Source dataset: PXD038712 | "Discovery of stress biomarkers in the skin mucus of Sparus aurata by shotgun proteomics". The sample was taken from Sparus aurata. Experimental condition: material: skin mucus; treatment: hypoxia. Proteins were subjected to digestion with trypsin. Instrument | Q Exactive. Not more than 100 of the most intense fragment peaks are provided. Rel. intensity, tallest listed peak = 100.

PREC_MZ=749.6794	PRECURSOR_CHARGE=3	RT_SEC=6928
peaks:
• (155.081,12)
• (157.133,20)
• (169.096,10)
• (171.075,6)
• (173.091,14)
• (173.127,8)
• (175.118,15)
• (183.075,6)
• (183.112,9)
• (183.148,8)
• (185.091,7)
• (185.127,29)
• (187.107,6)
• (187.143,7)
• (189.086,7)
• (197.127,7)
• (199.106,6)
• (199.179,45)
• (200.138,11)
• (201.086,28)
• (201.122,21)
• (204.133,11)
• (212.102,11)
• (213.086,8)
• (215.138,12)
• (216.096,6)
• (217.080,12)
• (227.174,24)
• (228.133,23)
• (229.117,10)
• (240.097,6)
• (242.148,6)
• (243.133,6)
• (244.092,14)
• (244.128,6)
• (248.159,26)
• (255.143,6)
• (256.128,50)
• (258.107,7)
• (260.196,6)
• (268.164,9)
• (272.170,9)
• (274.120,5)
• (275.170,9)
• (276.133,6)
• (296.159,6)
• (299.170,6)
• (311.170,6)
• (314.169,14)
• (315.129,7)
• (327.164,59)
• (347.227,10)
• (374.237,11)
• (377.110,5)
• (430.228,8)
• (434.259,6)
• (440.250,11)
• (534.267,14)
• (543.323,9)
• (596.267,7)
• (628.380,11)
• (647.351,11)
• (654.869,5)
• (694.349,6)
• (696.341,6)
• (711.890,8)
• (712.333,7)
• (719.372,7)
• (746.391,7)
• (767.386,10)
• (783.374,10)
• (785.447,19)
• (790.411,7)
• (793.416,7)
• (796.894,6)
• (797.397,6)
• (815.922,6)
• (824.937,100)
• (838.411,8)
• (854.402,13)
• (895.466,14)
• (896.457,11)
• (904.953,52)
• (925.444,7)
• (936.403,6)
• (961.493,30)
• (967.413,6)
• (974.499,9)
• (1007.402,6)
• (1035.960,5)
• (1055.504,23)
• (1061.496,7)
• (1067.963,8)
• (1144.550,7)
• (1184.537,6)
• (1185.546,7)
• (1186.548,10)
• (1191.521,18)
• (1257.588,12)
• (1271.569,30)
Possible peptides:
#1 LAEQAERYDDMAAAMM(ox)SVTK	0.45
#2 LAEQAERYDDMAAAM(ox)MSVTK	0.45
The site of the modification is ambiguous.
Protein: Tyrosine 3-monooxygenase/tryptophan 5-monooxygenase activation protein, beta polypeptide like (LOC115567184, A0A671V5M6)
Protein positions: 15-34
Identified fragments (first sequence):
- y2, 248.159
- y3, 347.227
- y4, 434.259
- y6, 712.333
- y7, 783.374
- y8, 854.402
- y9, 925.444
- y17++, 967.413
- b2, 185.127
- b3, 314.169
- b10, 1191.521
- b10++, 596.267
- y7-CH4SO, 719.372
- y8-CH4SO, 790.411
- b3-H2O, 296.159
- a2, 157.133